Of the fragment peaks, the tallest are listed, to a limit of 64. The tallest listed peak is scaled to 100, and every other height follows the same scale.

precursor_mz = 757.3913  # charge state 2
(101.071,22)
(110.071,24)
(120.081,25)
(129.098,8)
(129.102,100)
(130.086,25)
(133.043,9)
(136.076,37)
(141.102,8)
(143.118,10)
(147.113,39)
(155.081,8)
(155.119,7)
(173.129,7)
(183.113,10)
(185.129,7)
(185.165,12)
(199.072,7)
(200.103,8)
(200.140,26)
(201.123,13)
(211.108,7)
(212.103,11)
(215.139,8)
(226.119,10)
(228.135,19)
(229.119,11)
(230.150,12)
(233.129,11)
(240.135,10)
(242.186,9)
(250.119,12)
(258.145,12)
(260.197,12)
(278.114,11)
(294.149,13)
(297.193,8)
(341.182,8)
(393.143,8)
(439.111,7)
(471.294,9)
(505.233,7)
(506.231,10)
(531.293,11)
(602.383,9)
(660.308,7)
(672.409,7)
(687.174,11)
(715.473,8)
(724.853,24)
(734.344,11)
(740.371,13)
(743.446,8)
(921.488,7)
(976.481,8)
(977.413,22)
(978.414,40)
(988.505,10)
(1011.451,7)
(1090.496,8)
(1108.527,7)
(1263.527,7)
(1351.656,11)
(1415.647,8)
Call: unassigned
Observed mass: 1512.768 Da

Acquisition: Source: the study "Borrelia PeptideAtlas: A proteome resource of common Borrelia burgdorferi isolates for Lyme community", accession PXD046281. The sample was sourced from Borreliella burgdorferi. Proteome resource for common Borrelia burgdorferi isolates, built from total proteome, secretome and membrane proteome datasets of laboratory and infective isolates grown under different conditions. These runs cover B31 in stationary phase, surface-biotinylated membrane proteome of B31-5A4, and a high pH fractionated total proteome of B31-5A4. Sample details: run type: fraction series; strain: B31-5A4; extract: total proteome, high pH reversed-phase fractionation; fraction: fraction 11.